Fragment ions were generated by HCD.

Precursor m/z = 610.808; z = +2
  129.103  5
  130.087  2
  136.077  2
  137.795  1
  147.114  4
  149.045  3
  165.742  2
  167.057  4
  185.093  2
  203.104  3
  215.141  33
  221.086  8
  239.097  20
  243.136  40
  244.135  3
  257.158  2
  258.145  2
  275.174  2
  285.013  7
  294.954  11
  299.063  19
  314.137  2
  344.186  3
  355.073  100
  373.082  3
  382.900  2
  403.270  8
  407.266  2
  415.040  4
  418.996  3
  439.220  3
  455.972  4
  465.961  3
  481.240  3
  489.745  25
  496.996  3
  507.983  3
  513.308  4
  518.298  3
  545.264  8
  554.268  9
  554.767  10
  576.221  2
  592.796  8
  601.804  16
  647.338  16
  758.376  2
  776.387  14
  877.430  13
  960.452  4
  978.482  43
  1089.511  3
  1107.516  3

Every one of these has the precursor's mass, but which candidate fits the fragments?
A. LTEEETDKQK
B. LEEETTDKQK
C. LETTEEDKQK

Candidate C, LETTEEDKQK. Matched b and y ions stand at 10 for A, 9 for B and 14 for C.

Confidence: 0.99
Fragment annotation:
978.482 → y(8)
243.136 → b(2)
215.141 → a(2)
489.745 → y(8)++
601.804 → parent-H2O++
647.338 → y(5)
776.387 → y(6)
877.430 → y(7)
554.767 → y(9)++ iso1
554.268 → y(9)++
545.264 → y(9)-H2O++
403.270 → y(3)
129.103 → y(1)-H2O
147.114 → y(1)
1107.516 → y(9)
518.298 → y(4)
439.220 → y(7)++
203.104 → internal-TT
344.186 → b(3)
1089.511 → y(9)-H2O
275.174 → y(2)
130.087 → y(1)-NH3
758.376 → y(6)-H2O
258.145 → y(2)-NH3
185.093 → internal-TT-H2O